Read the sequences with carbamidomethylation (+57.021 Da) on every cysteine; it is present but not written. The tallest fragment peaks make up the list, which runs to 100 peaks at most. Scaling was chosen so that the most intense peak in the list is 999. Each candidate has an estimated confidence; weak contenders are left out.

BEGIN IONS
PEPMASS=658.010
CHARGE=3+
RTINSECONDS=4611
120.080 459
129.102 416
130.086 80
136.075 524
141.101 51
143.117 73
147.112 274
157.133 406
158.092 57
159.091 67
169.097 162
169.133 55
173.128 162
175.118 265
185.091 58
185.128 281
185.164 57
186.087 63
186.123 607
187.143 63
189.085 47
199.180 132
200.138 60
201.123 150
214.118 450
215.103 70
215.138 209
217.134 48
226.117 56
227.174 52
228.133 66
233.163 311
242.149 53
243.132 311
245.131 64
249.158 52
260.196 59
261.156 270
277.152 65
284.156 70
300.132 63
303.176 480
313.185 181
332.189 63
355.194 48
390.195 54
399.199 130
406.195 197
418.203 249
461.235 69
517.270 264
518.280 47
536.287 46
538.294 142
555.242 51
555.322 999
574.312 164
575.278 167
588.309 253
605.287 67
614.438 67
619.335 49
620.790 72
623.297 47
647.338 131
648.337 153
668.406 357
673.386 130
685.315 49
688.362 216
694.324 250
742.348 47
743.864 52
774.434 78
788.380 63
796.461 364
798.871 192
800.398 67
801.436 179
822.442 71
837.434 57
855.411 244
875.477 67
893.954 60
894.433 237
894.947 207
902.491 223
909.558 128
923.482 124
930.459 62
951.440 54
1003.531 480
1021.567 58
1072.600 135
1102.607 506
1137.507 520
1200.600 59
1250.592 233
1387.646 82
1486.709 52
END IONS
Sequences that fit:
- LASTLVHLGEYQ[+0.9840]AAVDGAR (prob. 90%)
Mods: deamidation on Q12
Chemical formula: C86H138N24O29
Monoisotopic mass: 1971.0062 Da
Intensity explained: 33%
Backbone bonds with an ion: 13 of 18
From protein: Clathrin heavy chain 1 (CLTC, Q00610)
Location: 1227-1245
Ion assignments:
175.118	y1
303.176	y3
418.203	y4
517.270	y5
588.309	y6
788.380	y8
951.440	y9
1137.507	y11
1250.592	y12
1387.646	y13
694.324	y13++
1486.709	y14
743.864	y14++
800.398	y15++
894.433	y17++
185.128	b2
1021.567	b10
158.092	y1-NH3
685.315	y13-H2O++
355.194	b4-H2O
1003.531	b10-H2O
648.337	b12-H2O++
855.411	b17-NH3++
157.133	a2
242.149	internal AAV
136.075	imm(Y)

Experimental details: The sample analysed here came from Homo sapiens. The sample: run type: fraction series; strain: HEK293; material: cells; dose: 1 mg peptide; fraction: 03. Digested with trypsin. Fragmentation = HCD.